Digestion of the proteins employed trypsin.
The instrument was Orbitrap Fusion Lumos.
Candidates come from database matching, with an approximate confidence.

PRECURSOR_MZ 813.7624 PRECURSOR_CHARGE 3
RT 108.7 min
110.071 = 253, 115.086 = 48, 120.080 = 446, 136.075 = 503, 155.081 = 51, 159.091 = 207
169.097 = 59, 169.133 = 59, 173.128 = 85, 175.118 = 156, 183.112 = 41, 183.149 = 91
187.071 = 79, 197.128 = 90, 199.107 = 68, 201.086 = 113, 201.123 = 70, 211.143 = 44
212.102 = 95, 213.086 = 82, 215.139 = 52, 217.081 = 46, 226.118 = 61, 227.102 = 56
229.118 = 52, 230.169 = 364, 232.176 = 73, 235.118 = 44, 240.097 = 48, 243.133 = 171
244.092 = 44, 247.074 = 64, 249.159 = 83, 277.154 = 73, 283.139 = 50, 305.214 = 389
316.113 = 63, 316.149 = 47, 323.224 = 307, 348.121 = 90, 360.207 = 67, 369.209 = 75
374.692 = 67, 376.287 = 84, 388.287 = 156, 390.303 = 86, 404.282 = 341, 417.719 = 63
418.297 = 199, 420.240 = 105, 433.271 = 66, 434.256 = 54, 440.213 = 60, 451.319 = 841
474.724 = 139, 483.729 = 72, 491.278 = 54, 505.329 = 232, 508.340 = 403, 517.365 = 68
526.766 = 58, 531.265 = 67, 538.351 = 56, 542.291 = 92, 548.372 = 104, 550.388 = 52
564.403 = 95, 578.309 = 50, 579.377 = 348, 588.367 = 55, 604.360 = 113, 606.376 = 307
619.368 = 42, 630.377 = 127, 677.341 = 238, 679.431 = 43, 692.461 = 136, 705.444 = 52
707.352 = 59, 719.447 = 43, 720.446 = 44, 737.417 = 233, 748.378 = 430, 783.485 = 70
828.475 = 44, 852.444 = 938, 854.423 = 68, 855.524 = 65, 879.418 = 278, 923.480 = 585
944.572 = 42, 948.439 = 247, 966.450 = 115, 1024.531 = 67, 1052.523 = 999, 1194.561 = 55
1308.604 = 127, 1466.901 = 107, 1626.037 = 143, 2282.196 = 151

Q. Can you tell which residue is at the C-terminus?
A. K, that is, lysine.

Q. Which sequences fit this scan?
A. [+304.2071]-GEADAMSLDGGYLYIAGK[+304.2071], very high

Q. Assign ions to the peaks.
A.
451.319	y1
508.340	y2
579.377	y3
692.461	y4
855.524	y5
737.417	y11(2+)
491.278	b2
677.341	b4
748.378	b5
879.418	b6
966.450	b7
1194.561	b9
1308.604	b11
948.439	b7-18
316.113	int EAD
316.149	int SLD
136.075	immonium Y
305.214	whole tag

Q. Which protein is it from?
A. Serotransferrin (TF, Q29443, Bos taurus), residues 406 to 423.

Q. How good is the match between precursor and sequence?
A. From the calculated m/z, 813.7622, an error of +0.2 ppm follows.

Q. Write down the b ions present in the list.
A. b2, b4, b5, b6, b7, b9 and b11.

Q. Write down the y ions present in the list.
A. y1, y2, y3, y4, y5 and y11.